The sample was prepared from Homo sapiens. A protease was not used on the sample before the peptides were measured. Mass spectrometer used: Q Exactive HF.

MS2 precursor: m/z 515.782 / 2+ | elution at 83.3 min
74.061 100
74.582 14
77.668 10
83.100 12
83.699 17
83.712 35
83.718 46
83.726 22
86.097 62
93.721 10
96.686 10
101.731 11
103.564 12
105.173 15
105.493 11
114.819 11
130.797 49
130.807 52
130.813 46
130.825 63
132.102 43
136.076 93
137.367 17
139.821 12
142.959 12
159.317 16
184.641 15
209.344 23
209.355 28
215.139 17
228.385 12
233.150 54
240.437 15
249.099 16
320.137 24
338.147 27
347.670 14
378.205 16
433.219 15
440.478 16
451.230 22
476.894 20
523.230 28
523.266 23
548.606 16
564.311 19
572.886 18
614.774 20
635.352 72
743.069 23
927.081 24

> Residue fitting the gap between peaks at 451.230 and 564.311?
With a residue mass of 113.084, leucine or isoleucine (L/I) matches the gap of 113.081.

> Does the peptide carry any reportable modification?
No modification to report.

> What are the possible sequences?
EHALLAYTL [high, 99%]

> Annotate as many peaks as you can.
mz,ion
132.10,y1
233.15,y2
338.15,b3
451.23,b4
564.31,b5
635.35,b6
215.14,y2-H2O
378.21,y3-H2O
249.10,b2-H2O
320.14,b3-H2O
433.22,b4-H2O
74.06,imm T
86.10,imm L/I
136.08,imm Y

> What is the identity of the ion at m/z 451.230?
It is b4 at m/z 451.230: the first 4 residues (EHAL), charge 1+.

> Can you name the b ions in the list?
b3, b4, b5 and b6.

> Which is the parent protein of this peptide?
Elongation factor 1-alpha 1 (EEF1A1, P68104), residues 135 to 143 (shared; other genes: 2).

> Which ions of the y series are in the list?
y1 and y2.